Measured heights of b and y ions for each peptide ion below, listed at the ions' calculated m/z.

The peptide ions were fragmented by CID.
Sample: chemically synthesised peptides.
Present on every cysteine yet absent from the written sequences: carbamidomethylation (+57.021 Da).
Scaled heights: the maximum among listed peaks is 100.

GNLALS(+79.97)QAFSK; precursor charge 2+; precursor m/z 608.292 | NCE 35
172.072, 2 [b2+]
234.145, 25 [y2+]
285.156, 22 [b3+]
290.658, 1 [y5++]
356.193, 22 [b4+]
374.157, 2 [y6++]
381.213, 42 [y3+]
430.699, 4 [y7++]
452.250, 35 [y4+]
469.277, 42 [b5+]
522.760, 44 [y9++]
580.309, 100 [y5+]
747.307, 56 [y6+]
764.334, 2 [b7+]
835.371, 7 [b8+]
860.391, 30 [y7+]
931.428, 34 [y8+]
982.439, 6 [b9+]
1044.513, 4 [y9+]
1069.471, 10 [b10+]

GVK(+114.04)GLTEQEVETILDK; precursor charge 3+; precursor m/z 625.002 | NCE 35
244.658, 13 [y4++]
262.140, 22 [y2+]
285.174, 1 [b5++]
295.181, 2 [y5++]
335.698, 2 [b6++]
359.703, 8 [y6++]
375.224, 32 [y3+]
399.235, 29 [b3+]
400.219, 23 [b7++]
409.237, 20 [y7++]
456.257, 17 [b4+]
464.248, 25 [b8++]
473.758, 5 [y8++]
488.308, 27 [y4+]
528.770, 52 [b9++]
537.787, 40 [y9++]
569.341, 87 [b5+]
578.304, 69 [b10++]
589.356, 55 [y5+]
602.309, 13 [y10++]
642.825, 10 [b11++]
652.833, 32 [y11++]
670.388, 30 [b6+]
693.349, 12 [b12++]
709.375, 5 [y12++]
718.398, 100 [y6+]
737.885, 30 [y13++]
749.891, 17 [b13++]
799.431, 28 [b7+]
806.433, 8 [b14++]
817.467, 69 [y7+]
858.954, 77 [y14++]
863.947, 28 [b15++]
908.489, 1 [y15++]
927.489, 8 [b8+]
946.509, 29 [y8+]
1056.532, 11 [b9+]
1074.568, 8 [y9+]
1155.600, 2 [b10+]

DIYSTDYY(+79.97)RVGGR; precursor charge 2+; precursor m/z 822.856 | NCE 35
289.162, 4 [y3+]
388.230, 10 [y4+]
392.182, 3 [b3+]
475.716, 16 [y7++]
479.214, 2 [b4+]
533.229, 4 [y8++]
544.331, 8 [y5+]
580.261, 3 [b5+]
583.753, 10 [y9++]
627.269, 23 [y10++]
629.245, 2 [b9++]
678.779, 2 [b10++]
695.288, 4 [b6+]
707.290, 17 [b11++]
708.801, 53 [y11++]
735.800, 1 [b12++]
765.343, 100 [y12++]
787.361, 4 [y6+]
858.352, 1 [b7+]
950.424, 22 [y7+]
1065.451, 14 [y8+]
1166.499, 9 [y9+]
1253.531, 12 [y10+]
1257.482, 4 [b9+]
1356.551, 3 [b10+]
1416.594, 3 [y11+]
1470.594, 2 [b12+]

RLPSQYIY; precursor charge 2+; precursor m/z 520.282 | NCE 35
182.081, 34 [y1+]
295.165, 11 [y2+]
373.203, 5 [b6++]
429.745, 100 [b7++]
454.277, 1 [b4+]
745.399, 17 [b6+]
858.483, 61 [b7+]

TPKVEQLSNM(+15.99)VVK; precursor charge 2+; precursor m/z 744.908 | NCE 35
246.181, 2 [y2+]
327.203, 5 [b3+]
345.250, 1 [y3+]
398.732, 2 [b7++]
426.271, 10 [b4+]
492.285, 2 [y4+]
499.269, 1 [b9++]
555.314, 8 [b5+]
572.787, 4 [b10++]
606.328, 5 [y5+]
622.321, 6 [b11++]
645.858, 100 [y11++]
671.855, 8 [b12++]
683.372, 6 [b6+]
693.360, 16 [y6+]
694.384, 18 [y12++]
796.456, 10 [b7+]
806.444, 9 [y7+]
883.488, 4 [b8+]
934.503, 11 [y8+]
997.531, 2 [b9+]
1063.545, 29 [y9+]
1144.567, 4 [b10+]
1162.614, 15 [y10+]
1243.635, 5 [b11+]
1290.709, 3 [y11+]
1342.703, 8 [b12+]

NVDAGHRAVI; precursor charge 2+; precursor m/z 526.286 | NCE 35
214.119, 9 [b2+]
231.170, 2 [y2+]
297.635, 4 [b6++]
298.187, 2 [y5++]
326.698, 4 [y6++]
329.146, 9 [b3+]
362.217, 6 [y7++]
375.686, 8 [b7++]
400.183, 3 [b4+]
411.204, 41 [b8++]
419.730, 38 [y8++]
457.204, 4 [b5+]
458.309, 9 [y4+]
460.738, 100 [b9++]
469.264, 33 [y9++]
594.263, 3 [b6+]
595.367, 6 [y5+]
652.389, 20 [y6+]
723.426, 25 [y7+]
750.364, 3 [b7+]
821.401, 7 [b8+]
838.453, 48 [y8+]
920.470, 4 [b9+]

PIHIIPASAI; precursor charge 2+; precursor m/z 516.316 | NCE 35
203.139, 7 [y2+]
290.171, 4 [y3+]
348.203, 1 [b3+]
361.208, 1 [y4+]
371.734, 2 [b7++]
415.250, 12 [b8++]
450.769, 82 [b9++]
458.261, 100 [y5+]
461.287, 13 [b4+]
571.345, 5 [y6+]
574.371, 94 [b5+]
671.424, 2 [b6+]
742.461, 10 [b7+]
829.493, 17 [b8+]
900.530, 31 [b9+]

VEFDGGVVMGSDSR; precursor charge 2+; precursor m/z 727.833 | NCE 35
229.118, 6 [b2+]
262.151, 11 [y2+]
376.187, 6 [b3+]
377.178, 5 [y3+]
454.219, 3 [y9++]
464.210, 7 [y4+]
482.729, 3 [y10++]
491.214, 9 [b4+]
521.231, 55 [y5+]
540.243, 2 [y11++]
548.235, 4 [b5+]
605.257, 14 [b6+]
613.777, 51 [y12++]
652.272, 79 [y6+]
678.298, 10 [y13++]
704.325, 38 [b7+]
751.340, 100 [y7+]
803.393, 31 [b8+]
850.409, 12 [y8+]
907.430, 15 [y9+]
934.434, 29 [b9+]
964.452, 27 [y10+]
991.455, 6 [b10+]
1078.487, 3 [b11+]
1079.479, 26 [y11+]
1193.514, 9 [b12+]
1226.547, 24 [y12+]
1280.546, 4 [b13+]

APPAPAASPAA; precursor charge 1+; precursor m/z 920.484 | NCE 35
266.150, 3 [b3+]
337.187, 4 [b4+]
345.177, 2 [y4+]
434.240, 5 [b5+]
505.277, 20 [b6+]
576.314, 39 [b7+]
584.304, 84 [y7+]
655.341, 2 [y8+]
663.346, 100 [b8+]
752.394, 42 [y9+]
760.399, 4 [b9+]
831.436, 24 [b10+]
849.446, 23 [y10+]

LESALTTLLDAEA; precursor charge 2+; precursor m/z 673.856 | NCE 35
219.098, 4 [y2+]
243.134, 4 [b2+]
290.135, 6 [y3+]
330.166, 4 [b3+]
401.203, 9 [b4+]
405.162, 26 [y4+]
514.287, 66 [b5+]
518.246, 68 [y5+]
615.335, 100 [b6+]
631.330, 60 [y6+]
716.383, 40 [b7+]
732.377, 57 [y7+]
829.467, 68 [b8+]
833.425, 64 [y8+]
942.551, 68 [b9+]
946.509, 9 [y9+]
1017.546, 2 [y10+]
1057.578, 23 [b10+]
1128.615, 28 [b11+]
1257.657, 2 [b12+]

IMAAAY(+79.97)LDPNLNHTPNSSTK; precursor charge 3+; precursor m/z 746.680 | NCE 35
245.132, 4 [b2+]
316.169, 4 [b3+]
317.164, 1 [y6++]
387.206, 2 [b4+]
458.243, 2 [b5+]
633.320, 3 [y6+]
655.328, 23 [y12++]
701.273, 4 [b6+]
712.842, 7 [y13++]
734.368, 5 [y7+]
769.384, 6 [y14++]
814.357, 2 [b7+]
871.427, 1 [y8+]
890.899, 21 [y15++]
926.417, 42 [y16++]
929.384, 9 [b8+]
952.424, 3 [b17++]
961.936, 42 [y17++]
985.470, 1 [y9+]
997.454, 100 [y18++]
1062.975, 6 [y19++]
1309.650, 4 [y12+]

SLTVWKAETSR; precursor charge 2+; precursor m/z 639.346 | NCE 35
201.123, 5 [b2+]
262.151, 2 [y2+]
302.171, 12 [b3+]
346.190, 2 [y6++]
363.199, 12 [y3+]
401.239, 5 [b4+]
439.230, 16 [y7++]
488.764, 14 [y8++]
492.241, 15 [y4+]
539.288, 54 [y9++]
563.278, 68 [y5+]
587.319, 9 [b5+]
595.830, 5 [y10++]
691.373, 59 [y6+]
715.414, 2 [b6+]
786.451, 6 [b7+]
877.453, 100 [y7+]
915.493, 8 [b8+]
976.521, 17 [y8+]
1077.569, 13 [y9+]
1103.573, 1 [b10+]

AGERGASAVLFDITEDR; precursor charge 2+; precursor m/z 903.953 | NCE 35
290.146, 8 [y2+]
414.210, 7 [b4+]
419.188, 2 [y3+]
471.231, 2 [b5+]
520.236, 7 [y4+]
542.268, 2 [b6+]
587.796, 2 [b12++]
629.300, 2 [b7+]
633.320, 92 [y5+]
644.338, 1 [b13++]
694.862, 1 [b14++]
700.337, 3 [b8+]
748.347, 12 [y6+]
759.383, 2 [b15++]
775.402, 35 [y14++]
799.406, 12 [b9+]
816.897, 1 [b16++]
839.923, 2 [y15++]
868.434, 5 [y16++]
895.416, 67 [y7+]
912.490, 6 [b10+]
1008.500, 17 [y8+]
1059.558, 14 [b11+]
1107.568, 8 [y9+]
1174.585, 100 [b12+]
1178.605, 6 [y10+]
1265.637, 7 [y11+]
1287.669, 6 [b13+]
1336.674, 4 [y12+]
1388.717, 3 [b14+]
1393.696, 14 [y13+]
1517.759, 17 [b15+]
1632.786, 34 [b16+]